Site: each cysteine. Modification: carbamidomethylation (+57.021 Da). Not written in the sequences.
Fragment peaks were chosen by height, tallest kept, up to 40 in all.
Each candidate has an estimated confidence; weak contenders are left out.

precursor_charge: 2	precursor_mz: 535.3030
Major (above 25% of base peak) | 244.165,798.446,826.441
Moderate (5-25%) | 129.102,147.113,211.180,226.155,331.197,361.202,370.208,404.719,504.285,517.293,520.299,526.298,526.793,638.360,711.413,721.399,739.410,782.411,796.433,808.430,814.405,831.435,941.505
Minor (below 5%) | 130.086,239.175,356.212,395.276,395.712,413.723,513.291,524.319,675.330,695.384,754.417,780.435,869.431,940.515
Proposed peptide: (+26)-VLRENTSPK
Reliability: 80%
Alternative assignments: none
Measured neutral mass: 1068.591 Da
Peaks accounted for: y1-H2O (129.10) | y1-NH3 (130.09) | y1 (147.11) | a2 (211.18) | y2-H2O (226.16) | b2 (239.18) | y2 (244.17) | y3 (331.20) | b6-H2O++ (361.20) | b6++ (370.21) | b3 (395.28) | b7-H2O++ (404.72) | b7++ (413.72) | b4 (524.32) | precursor-H2O++ (526.30) | precursor-NH3++ (526.79) | b5 (638.36) | y6 (675.33) | a6 (711.41) | b6-H2O (721.40) | b6 (739.41) | a7 (798.45) | b7-H2O (808.43) | y7-NH3 (814.41) | b7 (826.44) | y7 (831.44)

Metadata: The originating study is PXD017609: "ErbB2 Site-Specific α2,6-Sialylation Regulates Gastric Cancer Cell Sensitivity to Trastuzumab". This one is from Homo sapiens. The digest was prepared with trypsin. The spectra come from Orbitrap Fusion, and fragmentation was by HCD.